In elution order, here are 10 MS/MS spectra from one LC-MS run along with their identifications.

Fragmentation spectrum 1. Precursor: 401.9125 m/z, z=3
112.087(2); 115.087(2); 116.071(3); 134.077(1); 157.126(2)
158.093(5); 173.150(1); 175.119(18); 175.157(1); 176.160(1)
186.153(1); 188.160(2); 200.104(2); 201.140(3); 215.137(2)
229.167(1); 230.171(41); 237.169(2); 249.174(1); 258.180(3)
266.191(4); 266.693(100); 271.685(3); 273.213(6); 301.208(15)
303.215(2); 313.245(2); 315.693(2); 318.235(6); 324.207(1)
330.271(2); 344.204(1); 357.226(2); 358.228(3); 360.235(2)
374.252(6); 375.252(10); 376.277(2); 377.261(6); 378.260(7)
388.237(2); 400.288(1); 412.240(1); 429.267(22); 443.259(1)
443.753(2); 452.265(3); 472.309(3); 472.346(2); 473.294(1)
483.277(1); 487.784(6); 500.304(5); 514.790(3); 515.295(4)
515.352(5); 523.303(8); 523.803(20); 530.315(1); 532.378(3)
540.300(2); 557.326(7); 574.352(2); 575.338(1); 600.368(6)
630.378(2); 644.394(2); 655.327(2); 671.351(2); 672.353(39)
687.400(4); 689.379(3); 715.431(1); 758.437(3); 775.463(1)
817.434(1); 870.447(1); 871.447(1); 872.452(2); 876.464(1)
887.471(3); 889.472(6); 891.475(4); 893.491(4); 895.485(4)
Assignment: (+229.16)-AQAGDK(+229.16)R
Chance of being right: 0.99
Modifications: a TMT 6/10/11-plex tag on the N-terminus and a TMT 6/10/11-plex tag on K6
Chemical formula: C45[13C]8H92N14[15N]2O15
Explained intensity: 64%
Observed mass: 1202.716 Da
Explained peaks:
112.087	R-NH3 immonium
158.093	y1-NH3
175.119	y1
200.104	int(QA)
230.171	intact tag
258.180	y2-NH3++
266.693	y2++
273.213	a1
301.208	b1
315.693	y3-NH3++
324.207	y3++
344.204	y4-NH3++
388.237	y5++
412.240	b2-NH3
429.267	b2
443.259	y6-H2O++
443.753	y6-NH3++
452.265	y6++
472.309	a3
473.294	int(DK(+229.16))
483.277	b3-NH3
500.304	b3
515.352	y2-NH3
530.315	int(GDK(+229.16))
532.378	y2
540.300	b4-NH3
557.326	b4
630.378	y3-NH3
655.327	b5-NH3
672.353	b5
687.400	y4-NH3
758.437	y5-NH3
775.463	y5

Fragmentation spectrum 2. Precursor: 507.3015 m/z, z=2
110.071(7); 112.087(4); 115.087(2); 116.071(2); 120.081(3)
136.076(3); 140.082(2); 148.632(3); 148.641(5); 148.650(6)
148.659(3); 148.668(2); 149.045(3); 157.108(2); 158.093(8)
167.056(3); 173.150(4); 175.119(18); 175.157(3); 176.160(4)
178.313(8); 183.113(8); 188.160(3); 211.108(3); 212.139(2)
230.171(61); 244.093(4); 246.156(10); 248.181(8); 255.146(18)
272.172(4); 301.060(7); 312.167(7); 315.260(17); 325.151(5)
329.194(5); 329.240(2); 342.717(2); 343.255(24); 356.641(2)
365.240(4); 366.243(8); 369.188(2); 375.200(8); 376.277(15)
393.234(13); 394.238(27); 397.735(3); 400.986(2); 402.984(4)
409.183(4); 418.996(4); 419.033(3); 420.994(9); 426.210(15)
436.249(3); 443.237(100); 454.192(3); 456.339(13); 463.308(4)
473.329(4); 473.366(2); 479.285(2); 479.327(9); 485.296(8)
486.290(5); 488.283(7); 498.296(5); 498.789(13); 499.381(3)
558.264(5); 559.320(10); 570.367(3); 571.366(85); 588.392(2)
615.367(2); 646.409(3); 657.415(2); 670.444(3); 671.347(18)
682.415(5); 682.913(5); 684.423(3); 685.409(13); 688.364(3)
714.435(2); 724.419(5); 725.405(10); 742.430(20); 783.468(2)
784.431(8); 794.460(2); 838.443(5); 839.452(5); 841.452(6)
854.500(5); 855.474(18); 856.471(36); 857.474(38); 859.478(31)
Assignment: (+229.16)-ILDNGPR
Chance of being right: 0.99
Modifications: a TMT 6/10/11-plex tag on the N-terminus
Chemical formula: C41[13C]4H77N12[15N]O13
Explained intensity: 50%
Observed mass: 1012.588 Da
Explained peaks:
112.087	R-NH3 immonium
157.108	y1-H2O
158.093	y1-NH3
175.119	y1
230.171	intact tag
255.146	y2-NH3
272.172	y2
312.167	y3-NH3
315.260	a1
329.194	y3
343.255	b1
426.210	y4-NH3
443.237	y4
456.339	b2
498.296	p-H2O++
498.789	p-NH3++
558.264	y5
571.366	b3
657.415	a4
671.347	y6
685.409	b4
714.435	a5
724.419	b5-H2O
725.405	b5-NH3
742.430	b5

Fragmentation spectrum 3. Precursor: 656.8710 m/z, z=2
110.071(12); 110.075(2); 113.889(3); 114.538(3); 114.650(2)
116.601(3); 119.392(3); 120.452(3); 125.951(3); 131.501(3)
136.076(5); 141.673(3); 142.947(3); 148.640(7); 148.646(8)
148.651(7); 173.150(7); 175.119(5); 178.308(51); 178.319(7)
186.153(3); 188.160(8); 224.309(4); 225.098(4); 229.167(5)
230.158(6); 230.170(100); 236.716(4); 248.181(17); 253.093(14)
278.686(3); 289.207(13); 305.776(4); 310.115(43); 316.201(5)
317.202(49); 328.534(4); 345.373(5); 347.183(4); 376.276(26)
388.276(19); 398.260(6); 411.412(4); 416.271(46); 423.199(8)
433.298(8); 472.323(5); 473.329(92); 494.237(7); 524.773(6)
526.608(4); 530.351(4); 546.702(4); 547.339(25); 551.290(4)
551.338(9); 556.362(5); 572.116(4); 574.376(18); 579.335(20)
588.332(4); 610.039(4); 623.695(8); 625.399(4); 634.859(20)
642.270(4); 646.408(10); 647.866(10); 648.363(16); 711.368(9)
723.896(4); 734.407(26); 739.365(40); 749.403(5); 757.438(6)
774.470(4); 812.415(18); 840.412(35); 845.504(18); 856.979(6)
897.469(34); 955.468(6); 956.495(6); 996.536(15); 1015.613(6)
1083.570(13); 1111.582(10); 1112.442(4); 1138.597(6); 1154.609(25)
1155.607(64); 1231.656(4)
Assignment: (+229.16)-SVYC(+57.02)TPK(+229.16)
Chance of being right: 0.99
Modifications: a TMT 6/10/11-plex tag on the N-terminus, carbamidomethylation on C4 and a TMT 6/10/11-plex tag on K7
Chemical formula: C53[13C]8H99N11[15N]2O16S
Explained intensity: 51%
Observed mass: 1311.727 Da
Explained peaks:
136.076	Y immonium
230.170	intact tag
289.207	a1
317.202	b1
376.276	y1
388.276	a2
398.260	b2-H2O
416.271	b2
473.329	y2
551.338	a3
556.362	y3-H2O
574.376	y3
579.335	b3
647.866	p-H2O++
648.363	p-NH3++
711.368	a4
734.407	y4
739.365	b4
812.415	a5
840.412	b5
897.469	y5
996.536	y6

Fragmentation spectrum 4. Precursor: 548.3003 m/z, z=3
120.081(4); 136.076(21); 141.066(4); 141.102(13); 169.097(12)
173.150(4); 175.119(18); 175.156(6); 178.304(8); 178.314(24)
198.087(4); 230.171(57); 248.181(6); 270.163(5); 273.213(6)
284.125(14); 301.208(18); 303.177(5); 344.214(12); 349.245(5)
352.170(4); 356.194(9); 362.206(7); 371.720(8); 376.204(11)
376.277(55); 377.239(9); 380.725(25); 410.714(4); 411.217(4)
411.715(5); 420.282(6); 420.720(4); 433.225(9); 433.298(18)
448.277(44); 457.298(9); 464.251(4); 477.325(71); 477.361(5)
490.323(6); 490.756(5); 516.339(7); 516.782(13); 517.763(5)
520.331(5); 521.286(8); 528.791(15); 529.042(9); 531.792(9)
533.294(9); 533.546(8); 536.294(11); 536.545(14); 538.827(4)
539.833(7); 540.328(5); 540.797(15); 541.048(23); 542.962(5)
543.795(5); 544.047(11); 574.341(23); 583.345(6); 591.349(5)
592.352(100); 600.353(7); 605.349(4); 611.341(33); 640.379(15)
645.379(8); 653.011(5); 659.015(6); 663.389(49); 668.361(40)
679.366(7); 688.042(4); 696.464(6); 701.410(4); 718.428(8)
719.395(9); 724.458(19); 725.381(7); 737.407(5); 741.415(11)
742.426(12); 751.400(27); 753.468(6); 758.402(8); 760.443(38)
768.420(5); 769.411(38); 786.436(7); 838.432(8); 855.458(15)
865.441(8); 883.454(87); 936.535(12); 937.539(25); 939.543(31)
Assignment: (+229.16)-AFYGTNPADTK(+229.16)
Chance of being right: 0.99
Modifications: a TMT 6/10/11-plex tag on the N-terminus and a TMT 6/10/11-plex tag on K11
Chemical formula: C69[13C]8H117N15[15N]2O22
Explained intensity: 59%
Observed mass: 1641.879 Da
Explained peaks:
120.081	F immonium
136.076	Y immonium
141.102	int(PA-CO)
169.097	int(PA)
230.171	intact tag
273.213	a1
284.125	int(PAD)
301.208	b1
371.720	y5-H2O++
376.277	y1
380.725	y5++
420.282	a2
448.277	b2
477.325	y2
516.782	y8++
574.341	y3-H2O
583.345	a3
592.352	y3
611.341	b3
645.379	y4-H2O
663.389	y4
668.361	b4
741.415	a5
742.426	y5-H2O
751.400	b5-H2O
760.443	y5
769.411	b5
855.458	a6
865.441	b6-H2O
883.454	b6

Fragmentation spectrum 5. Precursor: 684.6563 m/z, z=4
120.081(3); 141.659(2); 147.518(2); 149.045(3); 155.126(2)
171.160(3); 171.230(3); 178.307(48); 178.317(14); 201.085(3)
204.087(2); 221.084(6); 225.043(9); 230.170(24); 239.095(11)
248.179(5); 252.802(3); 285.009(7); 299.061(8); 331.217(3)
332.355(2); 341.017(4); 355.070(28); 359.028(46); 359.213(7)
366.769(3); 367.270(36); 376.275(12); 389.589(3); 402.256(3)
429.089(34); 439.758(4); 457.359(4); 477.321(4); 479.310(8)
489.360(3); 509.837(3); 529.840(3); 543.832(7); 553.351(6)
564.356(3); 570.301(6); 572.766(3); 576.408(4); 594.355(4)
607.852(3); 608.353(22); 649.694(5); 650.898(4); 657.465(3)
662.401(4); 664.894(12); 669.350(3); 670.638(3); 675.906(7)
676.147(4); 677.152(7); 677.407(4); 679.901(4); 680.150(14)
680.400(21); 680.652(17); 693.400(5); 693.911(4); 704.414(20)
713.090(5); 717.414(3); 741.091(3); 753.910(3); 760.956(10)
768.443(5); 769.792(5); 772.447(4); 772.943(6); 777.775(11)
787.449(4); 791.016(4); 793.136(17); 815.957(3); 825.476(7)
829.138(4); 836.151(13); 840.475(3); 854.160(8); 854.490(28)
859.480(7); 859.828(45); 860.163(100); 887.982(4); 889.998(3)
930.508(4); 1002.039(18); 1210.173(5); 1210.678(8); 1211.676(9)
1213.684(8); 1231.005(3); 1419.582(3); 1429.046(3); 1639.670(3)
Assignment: (+229.16)-EAGLK(+229.16)EEIGSASSGIDK(+229.16)K(+229.16)
Chance of being right: 0.99
Modifications: a TMT 6/10/11-plex tag on the N-terminus, a TMT 6/10/11-plex tag on K5, a TMT 6/10/11-plex tag on K17 and a TMT 6/10/11-plex tag on K18
Chemical formula: C108[13C]16H211N25[15N]4O38
Explained intensity: 33%
Observed mass: 2734.596 Da
Explained peaks:
230.170	intact tag
331.217	a1
359.213	b1
367.270	y2++
376.275	y1
402.256	a2
479.310	b5++
509.837	y5++
543.832	b6++
553.351	y6++
608.353	b7++
664.894	b8++
675.906	y9++
680.150	p-H2O++++
680.400	p-NH3++++
680.652	p-NH3++++ isotope
693.400	b9++
704.414	y10++
760.956	y11++
772.447	b11++
772.943	b11++ isotope
787.449	b17+++
793.136	y17+++
815.957	b12++
825.476	y12++
859.480	b13++
887.982	b14++
889.998	y13++
1002.039	b16++

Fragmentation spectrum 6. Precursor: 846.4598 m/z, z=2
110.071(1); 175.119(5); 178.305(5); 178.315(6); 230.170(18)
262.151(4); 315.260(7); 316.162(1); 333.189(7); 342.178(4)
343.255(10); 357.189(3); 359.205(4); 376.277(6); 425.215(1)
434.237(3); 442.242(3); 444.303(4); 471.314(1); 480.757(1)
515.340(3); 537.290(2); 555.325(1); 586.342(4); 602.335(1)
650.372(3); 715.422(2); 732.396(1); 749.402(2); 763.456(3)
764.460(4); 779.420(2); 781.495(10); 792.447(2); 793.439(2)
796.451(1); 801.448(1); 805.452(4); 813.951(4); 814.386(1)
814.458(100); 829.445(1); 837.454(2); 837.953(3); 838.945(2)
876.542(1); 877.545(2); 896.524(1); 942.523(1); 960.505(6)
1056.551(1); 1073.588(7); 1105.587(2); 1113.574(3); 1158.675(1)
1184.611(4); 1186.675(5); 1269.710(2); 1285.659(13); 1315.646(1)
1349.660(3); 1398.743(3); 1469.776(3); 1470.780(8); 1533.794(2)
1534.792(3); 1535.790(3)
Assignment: (+229.16)-ITAGC(+57.02)DILLM(+15.99)PSR
Chance of being right: 0.99
Modifications: a TMT 6/10/11-plex tag on the N-terminus, carbamidomethylation on C5 and oxidation on M10
Chemical formula: C69[13C]4H127N18[15N]O22S2
Explained intensity: 68%
Observed mass: 1690.905 Da
Explained peaks:
175.119	y1
230.170	intact tag
262.151	y2
315.260	a1
342.178	y3-NH3
343.255	b1
359.205	y3
442.242	y4-CH4SO
444.303	b2
515.340	b3
555.325	y5-CH4SO
732.396	b5
781.495	y7-CH4SO
814.458	p-CH4SO++
837.454	p-H2O++
837.953	p-H2O++ isotope
896.524	y8-CH4SO
960.505	b7
1056.551	y9-CH4SO
1073.588	b8
1113.574	y10-CH4SO
1158.675	a9
1184.611	y11-CH4SO
1186.675	b9
1269.710	b10-CH4SO
1285.659	y12-CH4SO
1349.660	y12
Looks chimeric with: (+229.16)-LQDGWLSNGDK(+229.16)/2 at m/z 845.96, with y1 376.277, b2 471.314, b3 586.342, y5 749.402, b5 829.445, b6 942.523, y8 1105.587, b10 1315.646

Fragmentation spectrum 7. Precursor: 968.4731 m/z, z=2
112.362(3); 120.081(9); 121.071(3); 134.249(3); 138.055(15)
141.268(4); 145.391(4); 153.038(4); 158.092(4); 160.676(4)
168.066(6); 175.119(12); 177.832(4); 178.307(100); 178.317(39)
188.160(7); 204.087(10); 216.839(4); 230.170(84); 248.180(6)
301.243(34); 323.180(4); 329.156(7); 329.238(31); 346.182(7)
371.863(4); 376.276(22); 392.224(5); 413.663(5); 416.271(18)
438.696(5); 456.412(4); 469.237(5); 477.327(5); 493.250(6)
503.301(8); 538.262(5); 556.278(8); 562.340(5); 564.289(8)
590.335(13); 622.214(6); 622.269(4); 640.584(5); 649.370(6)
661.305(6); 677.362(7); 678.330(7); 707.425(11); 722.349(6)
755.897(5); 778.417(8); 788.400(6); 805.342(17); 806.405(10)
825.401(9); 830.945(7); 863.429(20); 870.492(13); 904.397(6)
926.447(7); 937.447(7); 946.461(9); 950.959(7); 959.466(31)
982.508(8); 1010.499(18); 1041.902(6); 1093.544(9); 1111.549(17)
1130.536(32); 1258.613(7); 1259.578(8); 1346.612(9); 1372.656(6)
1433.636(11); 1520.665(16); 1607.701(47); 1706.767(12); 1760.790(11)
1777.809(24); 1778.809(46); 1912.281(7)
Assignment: (+229.16)-VSSSSEGFTFNAFGNR
Chance of being right: 0.99
Modifications: a TMT 6/10/11-plex tag on the N-terminus
Chemical formula: C82[13C]4H127N22[15N]O28
Explained intensity: 53%
Observed mass: 1934.932 Da
Explained peaks:
120.081	F immonium
158.092	y1-NH3
175.119	y1
230.170	intact tag
301.243	a1
329.156	y3-NH3
329.238	b1
346.182	y3
416.271	b2
493.250	y4
503.301	b3
562.340	a4
564.289	y5
590.335	b4
649.370	a5
661.305	y6-NH3
677.362	b5
678.330	y6
778.417	a6
788.400	b6-H2O
806.405	b6
825.401	y7
863.429	b7
926.447	y8
959.466	p-H2O++
982.508	a8
1010.499	b8
1093.544	b9-H2O
1111.549	b9
1130.536	y10
1258.613	b10
1259.578	y11
1346.612	y12
1372.656	b11
1433.636	y13
1520.665	y14
1607.701	y15

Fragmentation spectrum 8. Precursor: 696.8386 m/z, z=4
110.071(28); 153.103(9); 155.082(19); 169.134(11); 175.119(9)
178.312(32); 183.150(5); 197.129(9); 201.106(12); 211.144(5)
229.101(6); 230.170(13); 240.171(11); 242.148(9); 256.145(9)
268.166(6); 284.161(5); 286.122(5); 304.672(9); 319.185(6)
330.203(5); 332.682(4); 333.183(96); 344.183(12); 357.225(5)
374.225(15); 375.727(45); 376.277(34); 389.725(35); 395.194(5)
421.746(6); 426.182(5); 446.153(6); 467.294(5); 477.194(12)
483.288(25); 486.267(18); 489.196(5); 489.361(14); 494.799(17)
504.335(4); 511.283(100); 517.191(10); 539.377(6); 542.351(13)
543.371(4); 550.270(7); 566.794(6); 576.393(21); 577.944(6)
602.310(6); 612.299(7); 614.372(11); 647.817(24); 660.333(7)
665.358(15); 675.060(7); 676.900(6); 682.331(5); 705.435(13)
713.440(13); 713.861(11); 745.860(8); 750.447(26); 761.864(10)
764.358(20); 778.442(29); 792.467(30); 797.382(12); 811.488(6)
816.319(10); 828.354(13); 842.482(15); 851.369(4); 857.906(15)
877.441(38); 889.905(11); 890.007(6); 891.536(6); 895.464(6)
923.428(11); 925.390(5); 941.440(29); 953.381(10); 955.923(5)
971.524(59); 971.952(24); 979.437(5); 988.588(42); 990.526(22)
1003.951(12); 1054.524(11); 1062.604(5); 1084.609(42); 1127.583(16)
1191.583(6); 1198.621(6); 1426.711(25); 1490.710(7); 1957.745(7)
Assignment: (+229.16)-SGHPGLPMGC(+57.02)APMAHILYDEVM(+15.99)R
Chance of being right: 0.99
Modifications: a TMT 6/10/11-plex tag on the N-terminus, carbamidomethylation on C10 and oxidation on M22
Chemical formula: C117[13C]4H191N32[15N]O34S4
Explained intensity: 53%
Observed mass: 2783.325 Da
Explained peaks:
110.071	H immonium
175.119	y1
230.170	intact tag
256.145	b3++
268.166	int(PGL)
286.122	int(PMG)
304.672	b4++
333.183	b5++
357.225	y3-CH4SO
374.225	b2
389.725	b6++
446.153	int(PMGC(+57.02))
483.288	a3
486.267	y4-CH4SO
511.283	b3
517.191	int(PMGC(+57.02)A)
550.270	y4
612.299	b10++
647.817	b11++
665.358	b5
713.861	y12-CH4SO++
745.860	y12++
750.447	a6
761.864	b13++
764.358	y6-CH4SO
778.442	b6
797.382	b14++
828.354	y6
857.906	y15-CH4SO++
877.441	y7-CH4SO
889.905	y15++
923.428	y7-H2O
941.440	y7
971.952	y17-CH4SO++
990.526	y8-CH4SO
1003.951	y17++
1054.524	y8
1127.583	y9-CH4SO
1191.583	y9
1198.621	y10-CH4SO
1426.711	y12-CH4SO
1490.710	y12

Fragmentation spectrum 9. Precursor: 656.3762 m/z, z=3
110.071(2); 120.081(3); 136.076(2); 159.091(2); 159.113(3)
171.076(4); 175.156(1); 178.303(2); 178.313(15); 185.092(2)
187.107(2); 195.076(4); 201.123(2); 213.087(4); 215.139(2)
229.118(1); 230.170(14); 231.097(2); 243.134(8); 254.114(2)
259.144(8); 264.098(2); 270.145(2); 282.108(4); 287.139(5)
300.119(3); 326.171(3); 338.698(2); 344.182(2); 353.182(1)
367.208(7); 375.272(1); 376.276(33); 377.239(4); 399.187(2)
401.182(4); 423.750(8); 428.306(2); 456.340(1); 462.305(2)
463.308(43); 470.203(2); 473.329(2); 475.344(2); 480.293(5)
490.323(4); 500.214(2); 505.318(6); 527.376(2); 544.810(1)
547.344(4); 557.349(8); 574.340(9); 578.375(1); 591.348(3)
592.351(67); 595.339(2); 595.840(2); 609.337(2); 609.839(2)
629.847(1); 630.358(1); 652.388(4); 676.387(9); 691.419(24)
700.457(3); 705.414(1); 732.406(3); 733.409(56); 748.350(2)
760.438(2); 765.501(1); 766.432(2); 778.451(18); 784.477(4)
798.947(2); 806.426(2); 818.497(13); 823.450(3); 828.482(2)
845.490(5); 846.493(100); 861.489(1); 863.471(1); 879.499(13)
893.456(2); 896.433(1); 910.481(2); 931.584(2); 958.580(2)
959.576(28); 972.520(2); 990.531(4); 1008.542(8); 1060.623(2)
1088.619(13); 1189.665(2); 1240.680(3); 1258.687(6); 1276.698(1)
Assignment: (+229.16)-FLGEGLIETSVESK(+229.16)
Chance of being right: 0.99
Modifications: a TMT 6/10/11-plex tag on the N-terminus and a TMT 6/10/11-plex tag on K14
Chemical formula: C83[13C]8H149N17[15N]2O28
Explained intensity: 74%
Observed mass: 1966.107 Da
Explained peaks:
120.081	F immonium
159.113	int(SV-CO)
187.107	int(SV)
201.123	int(VE-CO)
213.087	int(ET-H2O)
215.139	int(IE-CO)
229.118	int(VE)
230.170	intact tag
231.097	int(ET)
243.134	int(IE)
326.171	int(IET-H2O)
344.182	int(IET)
376.276	y1
377.239	b1
463.308	y2
490.323	b2
547.344	b3
574.340	y3-H2O
592.351	y3
676.387	b4
691.419	y4
705.414	a5
733.409	b5
760.438	y5-H2O
778.451	y5
818.497	a6
828.482	b6-H2O
846.493	b6
861.489	y6-H2O
879.499	y6
931.584	a7
959.576	b7
990.531	y7-H2O
1008.542	y7
1060.623	a8
1088.619	b8
1189.665	b9
1258.687	b10-H2O
1276.698	b10

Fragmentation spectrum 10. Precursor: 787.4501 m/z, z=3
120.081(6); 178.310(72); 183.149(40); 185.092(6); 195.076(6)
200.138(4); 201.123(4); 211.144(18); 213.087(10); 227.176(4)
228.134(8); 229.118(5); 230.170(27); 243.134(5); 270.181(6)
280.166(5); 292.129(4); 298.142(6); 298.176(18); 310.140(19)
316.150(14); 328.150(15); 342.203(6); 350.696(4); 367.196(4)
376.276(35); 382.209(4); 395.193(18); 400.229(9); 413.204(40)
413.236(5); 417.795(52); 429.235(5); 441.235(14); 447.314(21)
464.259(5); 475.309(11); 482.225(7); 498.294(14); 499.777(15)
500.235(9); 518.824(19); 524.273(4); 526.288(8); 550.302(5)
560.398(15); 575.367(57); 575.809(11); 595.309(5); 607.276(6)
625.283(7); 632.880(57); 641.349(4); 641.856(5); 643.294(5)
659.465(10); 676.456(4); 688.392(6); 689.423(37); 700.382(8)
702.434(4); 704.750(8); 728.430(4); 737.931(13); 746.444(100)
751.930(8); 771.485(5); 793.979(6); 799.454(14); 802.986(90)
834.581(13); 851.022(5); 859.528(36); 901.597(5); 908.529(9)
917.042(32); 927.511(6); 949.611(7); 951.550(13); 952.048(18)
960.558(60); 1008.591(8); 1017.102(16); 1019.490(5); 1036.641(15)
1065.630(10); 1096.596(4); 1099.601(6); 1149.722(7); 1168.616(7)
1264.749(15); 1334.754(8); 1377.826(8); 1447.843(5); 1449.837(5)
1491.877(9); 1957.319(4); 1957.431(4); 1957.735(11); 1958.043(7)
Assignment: (+42.01)-TSPLSDLLNLDLSDTK(+229.16)K(+229.16)
Chance of being right: 0.99
Modifications: acetylation on the N-terminus, a TMT 6/10/11-plex tag on K16 and a TMT 6/10/11-plex tag on K17
Chemical formula: C98[13C]8H180N22[15N]2O35
Explained intensity: 72%
Observed mass: 2359.328 Da
Explained peaks:
183.149	int(PL-CO)
185.092	int(SP)
200.138	int(LN-CO)
201.123	int(LS)
211.144	int(PL)
213.087	b2-H2O
227.176	int(LL)
228.134	int(LN)
229.118	int(DL)
230.170	intact tag
280.166	int(SPL-H2O)
298.142	int(LSD-H2O)
298.176	int(SPL)
310.140	b3-H2O
316.150	int(LSD)
328.150	b3
342.203	int(DLL)
376.276	y1
413.204	int(PLSD)
417.795	y3++
429.235	int(LSDL)
441.235	b4
475.309	y4++
518.824	y5++
526.288	int(PLSDL)
575.367	y6++
625.283	b6-H2O
632.880	y7++
643.294	b6
689.423	y8++
737.931	y9-NH3++
746.444	y9++
793.979	y10-H2O++
802.986	y10++
834.581	y3
851.022	y11-NH3++
859.528	y11++
908.529	y12-NH3++
917.042	y12++
949.611	y4
951.550	y13-H2O++
952.048	y13-NH3++
960.558	y13++
1008.591	y14-NH3++
1017.102	y14++
1036.641	y5
1065.630	y15++
1096.596	b10
1149.722	y6
1264.749	y7
1377.826	y8
1491.877	y9

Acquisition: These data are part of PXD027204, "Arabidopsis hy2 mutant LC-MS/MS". The sample is from Arabidopsis thaliana. The study asks how the phytochromobilin synthase gene HY2 takes part in the salt stress response of Arabidopsis. Seedlings of wild type (Col-4) and the hy2 mutant were treated with 200 mM NaCl or water (mock) for 5 h. Proteins were compared by TMT6-labelled quantitative proteomics with peptide pre-fractionation. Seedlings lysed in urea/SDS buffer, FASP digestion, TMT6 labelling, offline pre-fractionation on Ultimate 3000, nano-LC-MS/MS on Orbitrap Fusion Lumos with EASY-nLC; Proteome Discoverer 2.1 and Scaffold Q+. Recorded for this sample: strain: Col-4; material: seedlings; genotype: wild type; medium: half-strength Murashige and Skoog, 1% sucrose, agar; fraction: 5. Cleavage enzyme: trypsin. Mass spectrometer: Orbitrap Fusion Lumos. Fragmentation method: HCD.